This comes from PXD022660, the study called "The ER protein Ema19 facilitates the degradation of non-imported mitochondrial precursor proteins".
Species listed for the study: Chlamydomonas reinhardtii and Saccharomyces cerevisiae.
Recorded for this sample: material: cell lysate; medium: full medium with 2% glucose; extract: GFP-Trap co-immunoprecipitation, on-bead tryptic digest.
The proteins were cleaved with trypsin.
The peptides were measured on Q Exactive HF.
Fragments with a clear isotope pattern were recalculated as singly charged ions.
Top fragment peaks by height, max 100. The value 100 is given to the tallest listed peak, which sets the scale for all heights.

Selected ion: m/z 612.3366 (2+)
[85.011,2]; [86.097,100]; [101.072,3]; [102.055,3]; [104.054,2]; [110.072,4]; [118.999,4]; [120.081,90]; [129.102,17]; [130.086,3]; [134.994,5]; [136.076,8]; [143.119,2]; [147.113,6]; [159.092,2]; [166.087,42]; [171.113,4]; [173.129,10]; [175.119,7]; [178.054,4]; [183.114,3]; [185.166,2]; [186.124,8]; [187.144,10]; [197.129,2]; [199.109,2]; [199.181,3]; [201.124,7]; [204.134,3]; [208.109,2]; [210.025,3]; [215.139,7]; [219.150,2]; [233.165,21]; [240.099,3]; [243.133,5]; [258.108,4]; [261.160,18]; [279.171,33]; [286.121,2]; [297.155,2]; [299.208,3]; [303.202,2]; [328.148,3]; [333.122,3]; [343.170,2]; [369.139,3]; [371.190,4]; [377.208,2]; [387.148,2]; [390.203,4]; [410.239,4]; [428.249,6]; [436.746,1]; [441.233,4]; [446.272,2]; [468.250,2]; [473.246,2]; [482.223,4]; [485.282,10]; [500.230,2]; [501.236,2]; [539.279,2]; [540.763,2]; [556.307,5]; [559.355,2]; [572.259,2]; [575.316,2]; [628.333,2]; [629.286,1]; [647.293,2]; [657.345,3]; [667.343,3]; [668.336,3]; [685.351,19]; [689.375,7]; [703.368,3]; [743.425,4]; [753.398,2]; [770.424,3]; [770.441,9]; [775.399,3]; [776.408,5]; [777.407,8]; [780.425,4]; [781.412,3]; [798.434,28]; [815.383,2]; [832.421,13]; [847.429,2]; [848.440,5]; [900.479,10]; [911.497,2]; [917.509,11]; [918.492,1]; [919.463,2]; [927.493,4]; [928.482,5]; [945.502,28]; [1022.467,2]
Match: IGKEQELFLF (0.99)
Modifications: none
Theoretical neutral mass: 1222.6598 Da
Matched intensity: 64%
Bonds covered: 8 of 9
Protein: Threonine--tRNA ligase, cytoplasmic (THS1, P04801)
Measured neutral mass: 1222.659 Da
Termini: one end was not made by the enzyme
Residues whose order the peaks leave open: I1-G2
Marked peaks: y1 = 166.087, y2 = 279.171, b2 = 171.113, b3 = 299.208, b4 = 428.249, b5 = 556.307, b6 = 685.351, b7 = 798.434, b8 = 945.502, y2-H2O = 261.160, b4-H2O = 410.239, b5-NH3 = 539.279, b6-H2O = 667.343, b7-H2O = 780.425, b7-NH3 = 781.412, b8-H2O = 927.493, b8-NH3 = 928.482, a2 = 143.119, a7 = 770.441, a8 = 917.509, int. GK = 186.124, int. EL-CO = 215.139, int. EQ-H2O = 240.099, int. EL = 243.133, int. EQ = 258.108, int. EQE-H2O = 369.139, int. QEL = 371.190, int. EQE = 387.148, int. ELF = 390.203, imm(L/I) = 86.097, imm(Q) = 101.072, imm(E) = 102.055, imm(F) = 120.081